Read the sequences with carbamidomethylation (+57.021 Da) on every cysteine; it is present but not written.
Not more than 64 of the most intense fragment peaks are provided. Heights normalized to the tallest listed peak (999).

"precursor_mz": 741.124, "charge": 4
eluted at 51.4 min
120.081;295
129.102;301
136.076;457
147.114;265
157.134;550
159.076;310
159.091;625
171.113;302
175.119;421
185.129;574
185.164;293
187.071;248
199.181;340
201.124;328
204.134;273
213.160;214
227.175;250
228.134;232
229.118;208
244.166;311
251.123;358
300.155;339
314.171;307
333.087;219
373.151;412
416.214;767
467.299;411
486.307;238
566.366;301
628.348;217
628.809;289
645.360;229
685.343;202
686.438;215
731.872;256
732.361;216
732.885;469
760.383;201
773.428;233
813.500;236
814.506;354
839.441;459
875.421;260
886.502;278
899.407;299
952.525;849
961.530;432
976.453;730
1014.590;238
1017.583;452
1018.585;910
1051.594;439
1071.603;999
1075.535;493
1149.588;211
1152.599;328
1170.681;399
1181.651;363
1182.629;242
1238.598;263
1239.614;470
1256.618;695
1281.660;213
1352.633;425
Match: GEWIKPGAIVIDCGINYVTDDTKPN[Deamidated]GK
ID confidence: good
Modifications: deamidation on N25
Molecular formula: C131H205N33O43S
Backbone bonds with an ion: 16 of 26
Source protein: C-1-tetrahydrofolate synthase, cytoplasmic (MTHFD1, A4FUD0)
Protein positions: 224-250
Species: Bos taurus
Order not fixed by the main ion series: G1-E2, I4-A8, D12-I15, T22-K23, P24-N25
Matched peaks:
952.53 b9
416.21 y4
976.45 y9
159.09 immonium W
1075.54 y10
839.44 b8
136.08 immonium Y
1051.59 b10
1352.63 y12
373.15 b3
159.08 a2
314.17 y6-18^2+
129.10 y1-18
899.41 y16^2+
204.13 y2
147.11 y1
1238.60 y11
875.42 y8
187.07 b2
645.36 y6
333.09 int(DCG)
760.38 y7

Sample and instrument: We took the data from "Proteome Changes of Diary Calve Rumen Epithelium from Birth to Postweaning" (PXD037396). The sample under study is from Bos taurus. Recorded for this sample: strain: Holstein; material: rumen epithelium. The enzyme used for digestion was trypsin. These are HCD spectra acquired on Q Exactive HF.